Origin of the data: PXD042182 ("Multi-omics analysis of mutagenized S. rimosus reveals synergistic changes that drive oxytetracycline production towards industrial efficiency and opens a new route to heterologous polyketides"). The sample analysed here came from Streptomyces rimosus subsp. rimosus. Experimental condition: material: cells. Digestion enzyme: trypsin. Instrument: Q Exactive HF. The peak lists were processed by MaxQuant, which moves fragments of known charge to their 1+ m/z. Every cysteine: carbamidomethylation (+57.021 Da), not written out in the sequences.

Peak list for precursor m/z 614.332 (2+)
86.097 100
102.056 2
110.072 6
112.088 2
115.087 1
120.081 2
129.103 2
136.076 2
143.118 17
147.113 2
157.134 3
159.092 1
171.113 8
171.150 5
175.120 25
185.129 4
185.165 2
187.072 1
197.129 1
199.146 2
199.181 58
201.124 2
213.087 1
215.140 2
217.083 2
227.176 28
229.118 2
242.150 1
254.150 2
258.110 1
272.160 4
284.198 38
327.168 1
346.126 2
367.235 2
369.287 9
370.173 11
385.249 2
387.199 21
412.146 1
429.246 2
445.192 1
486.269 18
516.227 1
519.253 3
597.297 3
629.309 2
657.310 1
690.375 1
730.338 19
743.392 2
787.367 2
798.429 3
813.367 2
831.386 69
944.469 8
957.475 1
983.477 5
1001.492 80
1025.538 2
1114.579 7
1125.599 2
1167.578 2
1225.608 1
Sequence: LLGITDEVPDR [confident, 99%]
Mods: none; Matched intensity: 87%; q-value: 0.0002; Protein match: NADH-quinone oxidoreductase subunit D (nqo3, A0ABY3Z3V3); Position in protein: 117-127; Taxon: Streptomyces rimosus; Measured neutral mass: 1226.649 Da
What each peak is: 86.097: imm(L/I), 1001.492: y9, 831.386: y7, 199.181: a2, 284.198: b3, 227.176: b2, 175.120: y1, 387.199: y3, 730.338: y6, 486.269: y4, 143.118: int. LG-CO, 370.173: y3-NH3, 944.469: y8, 171.113: int. LG, 1114.579: y10, 983.477: y9-H2O, 272.160: int. GIT, 597.297: y5-H2O, 217.083: int. TD, 346.126: int. TDE, 254.150: int. GIT-H2O, 215.140: int. IT, 112.088: imm(R-NH3), 229.118: int. EV, 102.056: imm(E), 201.124: int. EV-CO, 445.192: int. TDEV, 213.087: int. PD, 197.129: int. VP